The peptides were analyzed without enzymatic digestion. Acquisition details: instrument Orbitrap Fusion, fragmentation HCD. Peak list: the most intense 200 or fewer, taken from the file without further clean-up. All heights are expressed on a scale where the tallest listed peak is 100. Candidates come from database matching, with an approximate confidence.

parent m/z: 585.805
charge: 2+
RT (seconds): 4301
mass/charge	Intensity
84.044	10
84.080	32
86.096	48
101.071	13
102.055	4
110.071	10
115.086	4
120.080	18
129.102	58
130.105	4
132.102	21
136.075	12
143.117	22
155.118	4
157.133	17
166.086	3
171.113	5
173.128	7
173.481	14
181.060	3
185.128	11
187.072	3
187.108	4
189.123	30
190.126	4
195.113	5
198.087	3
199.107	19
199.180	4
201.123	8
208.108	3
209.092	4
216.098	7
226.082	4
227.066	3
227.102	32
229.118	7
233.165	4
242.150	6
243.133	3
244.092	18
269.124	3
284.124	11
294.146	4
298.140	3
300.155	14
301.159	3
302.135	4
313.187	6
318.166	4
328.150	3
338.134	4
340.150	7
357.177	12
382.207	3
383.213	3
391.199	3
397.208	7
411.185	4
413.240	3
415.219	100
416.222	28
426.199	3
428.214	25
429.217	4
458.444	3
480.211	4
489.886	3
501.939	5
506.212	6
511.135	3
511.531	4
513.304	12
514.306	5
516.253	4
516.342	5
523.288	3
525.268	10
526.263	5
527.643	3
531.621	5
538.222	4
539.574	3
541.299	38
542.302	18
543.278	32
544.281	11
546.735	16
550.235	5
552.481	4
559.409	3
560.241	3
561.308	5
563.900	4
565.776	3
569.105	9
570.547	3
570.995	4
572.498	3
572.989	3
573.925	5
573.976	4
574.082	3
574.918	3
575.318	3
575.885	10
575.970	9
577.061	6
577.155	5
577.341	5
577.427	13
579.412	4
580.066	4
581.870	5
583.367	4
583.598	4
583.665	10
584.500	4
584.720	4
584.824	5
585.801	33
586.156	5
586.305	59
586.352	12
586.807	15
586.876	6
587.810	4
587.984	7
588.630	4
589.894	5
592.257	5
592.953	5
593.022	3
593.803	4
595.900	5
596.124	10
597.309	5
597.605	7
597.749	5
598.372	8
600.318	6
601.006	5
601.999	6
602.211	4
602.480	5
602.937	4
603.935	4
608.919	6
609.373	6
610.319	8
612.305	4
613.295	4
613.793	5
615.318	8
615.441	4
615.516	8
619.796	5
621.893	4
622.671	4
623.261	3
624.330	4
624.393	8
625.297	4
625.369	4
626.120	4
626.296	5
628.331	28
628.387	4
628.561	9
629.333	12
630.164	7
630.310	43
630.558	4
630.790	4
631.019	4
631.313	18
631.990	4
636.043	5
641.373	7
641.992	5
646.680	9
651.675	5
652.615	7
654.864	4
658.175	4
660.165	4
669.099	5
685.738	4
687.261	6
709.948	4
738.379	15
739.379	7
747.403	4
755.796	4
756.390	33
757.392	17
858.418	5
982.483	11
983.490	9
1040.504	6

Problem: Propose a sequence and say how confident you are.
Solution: ALQDLSQPEGL
Certainty: very strong

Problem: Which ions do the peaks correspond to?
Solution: 132.102 [y1] | 189.123 [y2] | 318.166 [y3] | 415.219 [y4] | 543.278 [y5] | 630.310 [y6] | 858.418 [y8] | 185.128 [b2] | 313.187 [b3] | 428.214 [b4] | 541.299 [b5] | 628.331 [b6] | 756.390 [b7] | 982.483 [b9] | 171.113 [y2-H2O] | 300.155 [y3-H2O] | 397.208 [y4-H2O] | 525.268 [y5-H2O] | 612.305 [y6-H2O] | 411.185 [b4-NH3] | 523.288 [b5-H2O] | 610.319 [b6-H2O] | 738.379 [b7-H2O] | 157.133 [a2] | 513.304 [a5] | 585.801 [p^2] | 173.128 [int(LS-CO)] | 187.072 [int(EG)] | 198.087 [int(SQ-H2O)] | 199.107 [int(PE-CO)] | 201.123 [int(LS)] | 209.092 [int(PE-H2O)] | 216.098 [int(SQ)] | 227.102 [int(PE)] | 229.118 [int(DL)] | 242.150 [int(LQ)] | 244.092 [int(QD)] | 284.124 [int(PEG)] | 357.177 [int(LQD)] | 84.044 [Imm-E-H2O] | 86.096 [Imm-L/I] | 101.071 [Imm-Q] | 102.055 [Imm-E] | 190.126 [y2 iso1] | 301.159 [y3-H2O iso1] | 416.222 [y4 iso1] | 429.217 [b4 iso1] | 514.306 [a5 iso1] | 542.302 [b5 iso1] | 544.281 [y5 iso1] | 629.333 [b6 iso1] | 739.379 [b7-H2O iso1] | 757.392 [b7 iso1] | 983.490 [b9 iso1]